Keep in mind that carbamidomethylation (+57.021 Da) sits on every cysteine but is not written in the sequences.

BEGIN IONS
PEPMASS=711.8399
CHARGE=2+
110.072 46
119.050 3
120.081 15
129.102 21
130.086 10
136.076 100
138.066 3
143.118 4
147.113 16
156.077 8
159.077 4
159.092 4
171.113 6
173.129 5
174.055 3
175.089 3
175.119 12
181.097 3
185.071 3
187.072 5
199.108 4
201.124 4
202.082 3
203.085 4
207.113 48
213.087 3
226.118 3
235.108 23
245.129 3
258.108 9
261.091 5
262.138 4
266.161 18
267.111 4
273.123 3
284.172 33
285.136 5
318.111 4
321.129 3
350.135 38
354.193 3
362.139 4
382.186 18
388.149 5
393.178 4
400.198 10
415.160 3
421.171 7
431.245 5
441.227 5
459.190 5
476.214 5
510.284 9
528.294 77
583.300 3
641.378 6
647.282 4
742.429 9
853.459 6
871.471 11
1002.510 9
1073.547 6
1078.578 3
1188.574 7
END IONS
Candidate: YADAMETIPFHK [very strong, 99%]
Mods: none
Matched intensity: 82%
Bond coverage: 10 of 11
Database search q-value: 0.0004
Measured neutral mass: 1421.665 Da
Order taken from the database: Y1-A2
Fragment matches: 110.072: imm H | 120.081: imm F | 129.102: y1-18 | 130.086: y1-17 | 136.076: imm Y | 147.113: y1 | 159.077: internal AD-28 | 175.089: internal AM-28 | 187.072: internal AD | 203.085: internal AM | 207.113: a2 | 235.108: b2 | 245.129: internal PF | 258.108: internal ADA | 261.091: internal ME | 266.161: y2-18 | 284.172: y2 | 285.136: internal FH | 318.111: internal DAM | 350.135: b3 | 362.139: internal MET | 382.186: internal PFH | 393.178: a4 | 421.171: b4 | 431.245: y3 | 510.284: y4-18 | 528.294: y4 | 641.378: y5 | 742.429: y6 | 853.459: y7-18 | 871.471: y7 | 1002.510: y8 | 1073.547: y9 | 1188.574: y10

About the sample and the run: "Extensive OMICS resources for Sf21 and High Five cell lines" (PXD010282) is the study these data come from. Species listed for the study: Spodoptera frugiperda and Trichoplusia ni. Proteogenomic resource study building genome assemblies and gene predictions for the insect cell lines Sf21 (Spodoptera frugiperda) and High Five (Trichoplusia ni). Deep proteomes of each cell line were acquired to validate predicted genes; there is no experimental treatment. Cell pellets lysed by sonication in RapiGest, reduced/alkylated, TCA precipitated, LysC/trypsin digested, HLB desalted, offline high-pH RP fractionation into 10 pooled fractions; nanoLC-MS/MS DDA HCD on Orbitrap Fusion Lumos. Recorded for this sample: strain: Sf21; material: cells; extract: tryptic peptides, high pH reversed-phase prefractionated; method: MaxQuant Andromeda peak list, HCD FTMS. Proteolysis: trypsin. Where isotope peaks gave a fragment's charge, it was converted to its singly charged m/z.